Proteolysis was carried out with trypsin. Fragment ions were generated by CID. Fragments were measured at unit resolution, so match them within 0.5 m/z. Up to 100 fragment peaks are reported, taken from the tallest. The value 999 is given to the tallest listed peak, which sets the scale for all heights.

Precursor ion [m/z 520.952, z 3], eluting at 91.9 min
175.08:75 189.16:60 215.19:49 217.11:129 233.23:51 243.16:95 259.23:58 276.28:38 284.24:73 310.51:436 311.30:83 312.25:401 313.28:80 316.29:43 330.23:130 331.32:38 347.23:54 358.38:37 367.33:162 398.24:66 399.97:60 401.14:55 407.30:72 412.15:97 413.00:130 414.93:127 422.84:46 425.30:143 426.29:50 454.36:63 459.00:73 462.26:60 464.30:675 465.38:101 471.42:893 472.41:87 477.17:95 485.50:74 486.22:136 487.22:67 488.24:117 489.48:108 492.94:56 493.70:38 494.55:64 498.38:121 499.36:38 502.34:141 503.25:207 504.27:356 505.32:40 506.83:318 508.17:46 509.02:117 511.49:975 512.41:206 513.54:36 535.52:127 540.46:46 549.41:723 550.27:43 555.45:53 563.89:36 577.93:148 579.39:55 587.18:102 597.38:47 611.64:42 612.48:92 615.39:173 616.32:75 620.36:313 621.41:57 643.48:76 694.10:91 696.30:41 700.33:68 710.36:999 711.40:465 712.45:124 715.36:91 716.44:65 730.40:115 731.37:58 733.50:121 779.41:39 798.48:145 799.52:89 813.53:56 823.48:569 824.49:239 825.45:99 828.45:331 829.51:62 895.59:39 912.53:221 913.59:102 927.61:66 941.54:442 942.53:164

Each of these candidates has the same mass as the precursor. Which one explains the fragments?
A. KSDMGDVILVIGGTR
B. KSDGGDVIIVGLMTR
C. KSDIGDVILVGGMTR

C, sequence KSDIGDVILVGGMTR. For the b and y ions, the match counts are 18 for A, 12 for B and 22 for C.

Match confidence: 99%
Fragment ions:
175.08,y1
276.28,y2
367.33,y7 2+
407.30,y3
414.93,b8 2+ or y8-H2O 2+
464.30,y4
465.38,y4 iso1
471.42,b9 2+
503.25,y5-H2O
549.41,b11 2+
577.93,b12 2+
620.36,y6
621.41,y6 iso1
643.48,b13 2+
694.10,b14 2+
715.36,b7
733.50,y7
828.45,b8
829.51,b8 iso1
941.54,b9
942.53,b9 iso1